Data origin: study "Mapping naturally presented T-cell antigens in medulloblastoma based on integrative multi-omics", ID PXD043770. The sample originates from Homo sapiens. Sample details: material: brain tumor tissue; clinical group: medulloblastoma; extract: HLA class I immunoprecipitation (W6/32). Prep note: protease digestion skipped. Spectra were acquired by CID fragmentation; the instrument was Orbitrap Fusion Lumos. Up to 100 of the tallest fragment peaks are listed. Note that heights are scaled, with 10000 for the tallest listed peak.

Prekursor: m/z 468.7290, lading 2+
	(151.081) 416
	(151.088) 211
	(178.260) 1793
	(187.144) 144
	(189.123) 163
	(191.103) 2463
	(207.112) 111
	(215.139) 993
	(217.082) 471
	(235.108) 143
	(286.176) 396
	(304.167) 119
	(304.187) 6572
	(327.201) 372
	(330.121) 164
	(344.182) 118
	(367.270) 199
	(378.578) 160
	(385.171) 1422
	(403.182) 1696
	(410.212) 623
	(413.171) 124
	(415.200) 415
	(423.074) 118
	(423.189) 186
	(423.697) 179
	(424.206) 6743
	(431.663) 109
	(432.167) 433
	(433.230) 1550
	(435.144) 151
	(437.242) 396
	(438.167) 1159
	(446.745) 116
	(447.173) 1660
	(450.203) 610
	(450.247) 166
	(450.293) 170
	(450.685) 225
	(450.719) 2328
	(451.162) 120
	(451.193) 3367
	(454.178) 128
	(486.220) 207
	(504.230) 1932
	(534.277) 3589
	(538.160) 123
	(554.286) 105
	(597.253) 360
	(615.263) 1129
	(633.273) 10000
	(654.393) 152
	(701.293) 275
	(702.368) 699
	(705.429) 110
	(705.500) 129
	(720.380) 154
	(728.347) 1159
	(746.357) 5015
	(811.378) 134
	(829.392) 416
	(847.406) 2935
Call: SESVTEITA [very high]
Modifications: none
Molecular formula: C38H65N9O18
Calculated monoisotopic mass: 935.4448 Da
Error: -1.4 ppm
Matched intensity: 63%
Bonds covered: 6 of 8
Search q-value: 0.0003
Measured neutral mass: 935.443 Da
Order not shown by the fragments: S1-E2, S3-V4
Peak annotations: 633.273 -> b6, 304.187 -> y3, 746.357 -> b7, 534.277 -> y5, 847.406 -> b8, 191.103 -> y2, 504.230 -> b5, 403.182 -> b4, 433.230 -> y4, 385.171 -> b4-H2O, 728.347 -> b7-H2O, 615.263 -> b6-H2O, 215.139 -> internal IT, 702.368 -> y7-H2O, 217.082 -> b2, 829.392 -> b8-H2O, 286.176 -> y3-H2O, 486.220 -> b5-H2O, 720.380 -> y7, 187.144 -> internal IT-CO, 344.182 -> internal TEI